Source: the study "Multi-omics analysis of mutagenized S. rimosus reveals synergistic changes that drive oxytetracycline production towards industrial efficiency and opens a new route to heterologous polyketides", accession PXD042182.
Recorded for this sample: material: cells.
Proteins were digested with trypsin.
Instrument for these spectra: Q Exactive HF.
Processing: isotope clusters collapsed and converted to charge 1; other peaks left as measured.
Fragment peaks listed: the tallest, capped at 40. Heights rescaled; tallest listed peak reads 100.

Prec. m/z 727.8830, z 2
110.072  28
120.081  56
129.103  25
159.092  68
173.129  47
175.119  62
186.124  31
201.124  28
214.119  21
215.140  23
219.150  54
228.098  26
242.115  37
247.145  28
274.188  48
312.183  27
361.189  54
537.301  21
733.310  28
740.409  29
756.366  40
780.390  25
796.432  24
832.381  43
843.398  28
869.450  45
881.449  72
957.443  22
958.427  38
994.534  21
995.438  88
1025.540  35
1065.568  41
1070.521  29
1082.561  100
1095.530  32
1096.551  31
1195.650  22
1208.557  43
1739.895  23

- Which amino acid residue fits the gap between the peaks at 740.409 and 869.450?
  With a residue mass of 129.043, glutamate (E) matches the gap of 129.041.

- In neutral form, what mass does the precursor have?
  Evaluating 2 × (m/z − 1.00728) gives 1453.751 Da.

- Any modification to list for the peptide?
  None to report.

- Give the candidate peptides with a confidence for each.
  ATSLGGVESLVEHR, high

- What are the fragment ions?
  110.072  immonium H
175.119  y1
214.119  internal GGV
242.115  b3-H2O
740.409  y6
869.450  y7
1025.540  y9
1082.561  y10
1195.650  y11

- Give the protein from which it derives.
  Cystathionine gamma-synthase (metB3, A0ABY3ZDI7), residues 348 to 361.

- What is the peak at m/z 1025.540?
  You are looking at y9 at m/z 1025.540, which corresponds to the last 9 residues (GVESLVEHR), charge 1+.

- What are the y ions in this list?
  y1, y6, y7, y9, y10 and y11.